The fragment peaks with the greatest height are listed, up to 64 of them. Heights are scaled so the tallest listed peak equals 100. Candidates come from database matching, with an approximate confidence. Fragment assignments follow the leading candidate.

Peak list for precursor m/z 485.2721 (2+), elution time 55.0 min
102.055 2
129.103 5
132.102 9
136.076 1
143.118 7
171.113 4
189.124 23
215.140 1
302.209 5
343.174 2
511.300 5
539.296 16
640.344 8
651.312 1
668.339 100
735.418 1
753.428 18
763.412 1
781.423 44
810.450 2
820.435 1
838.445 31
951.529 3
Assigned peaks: [(668.339, "b6"), (781.423, "b7"), (838.445, "b8"), (189.124, "y2"), (753.428, "a7"), (539.296, "b5"), (132.102, "y1"), (640.344, "a6"), (511.300, "a5"), (302.209, "y3"), (171.113, "y2-H2O"), (810.450, "a8"), (343.174, "b3"), (102.055, "immonium E"), (651.312, "b6-NH3"), (820.435, "b8-H2O"), (763.412, "b7-H2O")]
Top candidate: REGPVEIGL
Confidence: very high
Theoretical neutral mass: 968.5291 Da; Mass error: +0.6 ppm; Intensity explained: 93%; Cleavages seen: 5 of 8; Organism: Homo sapiens; Measured neutral mass: 968.530 Da; Order taken from the database: R1-G3, P4-V5

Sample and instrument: Taxon: Homo sapiens. Sample conditions: strain: ECN90 beta-cell line; material: pancreatic beta cells; treatment: interferon-alpha; fraction: even HPLC fractions pool. Peptides analyzed as is, no protease digest. The mass spectrometer used for acquisition was Q Exactive HF.